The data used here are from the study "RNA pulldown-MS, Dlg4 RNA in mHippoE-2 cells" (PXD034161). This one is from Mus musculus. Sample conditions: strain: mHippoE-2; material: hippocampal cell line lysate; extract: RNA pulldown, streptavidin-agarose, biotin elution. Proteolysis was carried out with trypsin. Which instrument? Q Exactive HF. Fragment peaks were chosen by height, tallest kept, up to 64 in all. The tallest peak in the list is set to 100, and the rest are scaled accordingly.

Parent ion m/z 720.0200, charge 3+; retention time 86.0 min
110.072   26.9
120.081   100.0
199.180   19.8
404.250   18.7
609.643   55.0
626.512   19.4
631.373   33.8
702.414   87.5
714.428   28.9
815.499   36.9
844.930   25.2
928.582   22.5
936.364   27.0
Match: ETNSM(ox)VEEFM(ox)LLANISVAK - 0.90
Modified residues: oxidation on M5 and oxidation on M10
Formula: C92H152N22O33S2
Calculated monoisotopic mass: 2157.0334 Da
Matched intensity: 65%
Bond coverage: 6 of 18
Source protein: Exosome complex exonuclease RRP44 (Dis3, Q9CSH3)
Residues: 658-676
Species: Mus musculus
Observed mass: 2157.038 Da
Order taken from the database: E1-E8, F9-M10, N14-I15, S16-K19
Peak identities:
y4+ 404.25
y6+ +NI 631.37
y7+ +A 702.41
y8+ +L 815.50
y9+ +L 928.58
b8+ 936.36
immonium F 120.08